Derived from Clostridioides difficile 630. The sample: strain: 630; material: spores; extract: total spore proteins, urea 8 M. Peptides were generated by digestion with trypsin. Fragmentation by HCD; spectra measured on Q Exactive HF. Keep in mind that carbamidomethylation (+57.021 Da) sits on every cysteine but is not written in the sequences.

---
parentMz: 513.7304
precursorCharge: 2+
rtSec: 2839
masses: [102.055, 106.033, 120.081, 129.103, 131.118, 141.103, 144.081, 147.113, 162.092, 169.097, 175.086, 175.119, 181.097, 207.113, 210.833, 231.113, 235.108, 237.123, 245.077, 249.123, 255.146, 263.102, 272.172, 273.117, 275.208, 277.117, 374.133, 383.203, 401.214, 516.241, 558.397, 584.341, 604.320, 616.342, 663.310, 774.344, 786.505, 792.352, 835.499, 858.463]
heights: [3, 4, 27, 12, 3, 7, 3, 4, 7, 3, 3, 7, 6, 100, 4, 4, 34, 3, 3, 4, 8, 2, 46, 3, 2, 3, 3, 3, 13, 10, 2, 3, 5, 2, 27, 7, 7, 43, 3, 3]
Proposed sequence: SFEFDEPR
Certainty: 99%
Other contenders: -
PTMs: none
Chemical formula: C46H63N11O16
Calculated mass: 1025.4454 Da
Matched intensity: 78%
Bond coverage: 6 of 7
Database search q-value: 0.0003
Protein match: Glycosyl transferase, family 2 (CD630_33500, Q180J5)
Residues: 255-262
Neutral mass: 1025.446 Da
Residues whose order the peaks leave open: S1-F2
Ion assignments:
* 175.119 = y1
* 272.172 = y2
* 401.214 = y3
* 516.241 = y4
* 663.310 = y5
* 792.352 = y6
* 235.108 = b2
* 255.146 = y2-17
* 383.203 = y3-18
* 774.344 = y6-18
* 207.113 = a2
* 245.077 = int. DE
* 249.123 = int. FE-28
* 263.102 = int. FD
* 277.117 = int. FE
* 102.055 = imm(E)
* 120.081 = imm(F)